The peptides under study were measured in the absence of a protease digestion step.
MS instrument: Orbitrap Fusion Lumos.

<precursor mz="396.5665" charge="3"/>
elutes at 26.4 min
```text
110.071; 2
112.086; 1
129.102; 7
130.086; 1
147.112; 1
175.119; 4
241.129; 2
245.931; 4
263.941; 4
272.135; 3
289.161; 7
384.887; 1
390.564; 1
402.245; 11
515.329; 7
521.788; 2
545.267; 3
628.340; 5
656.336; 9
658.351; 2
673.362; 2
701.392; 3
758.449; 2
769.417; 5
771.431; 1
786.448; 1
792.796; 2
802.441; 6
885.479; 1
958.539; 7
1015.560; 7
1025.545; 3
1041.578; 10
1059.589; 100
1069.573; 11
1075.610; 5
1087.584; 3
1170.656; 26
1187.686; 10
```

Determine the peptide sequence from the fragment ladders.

The precursor ion (m/z 396.5665, charge 3+) has a neutral mass of 1186.678 Da.

y ions: C-terminus first, starting mass water plus a proton (19.018):
y1 175.119: +156.101 = R
y2 289.161: +114.042 = N
y3 402.245: +113.084 = L/I
y4 515.329: +113.084 = L/I
y ion 701.392: +186.063 = a gap that may be W, or A + D, or E + G (this step gives no order)
y ion 802.441: +101.049 = T
y ion 958.539: +156.098 = R
y ion 1059.589: +101.050 = T
What is left from the last y ion to MH+: 128.10 = K

Stepping through the b ions from the N-terminus, beginning from a proton (1.007):
b ion 673.362: +672.355 = an unread stretch
b ion 786.448: +113.086 = L/I
Going from the last b ion to the whole peptide (MH+ minus water): 383.23 = an unread stretch

Together the steps give KTRT[gap 186.063]LLNR, with each open stretch written as its mass. L = Leu or Ile.

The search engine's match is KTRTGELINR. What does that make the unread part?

The gap of 186.063 is GE, calculated 186.064.
Its calculated mass is 1186.678 Da, and the precursor gives 1186.678.

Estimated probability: 0.99
Annotation: 112.086 immonium R-NH3 | 175.119 y1 | 272.135 y2-NH3 | 289.161 y2 | 390.564 precursor-H2O+++ | 402.245 y3 | 515.329 y4 | 521.788 y9-NH3++ | 656.336 b6-NH3 | 673.362 b6 | 701.392 y6 | 758.449 a7 | 769.417 b7-NH3 | 786.448 b7 | 802.441 y7 | 958.539 y8 | 1041.578 y9-H2O | 1059.589 y9 | 1187.686 precursor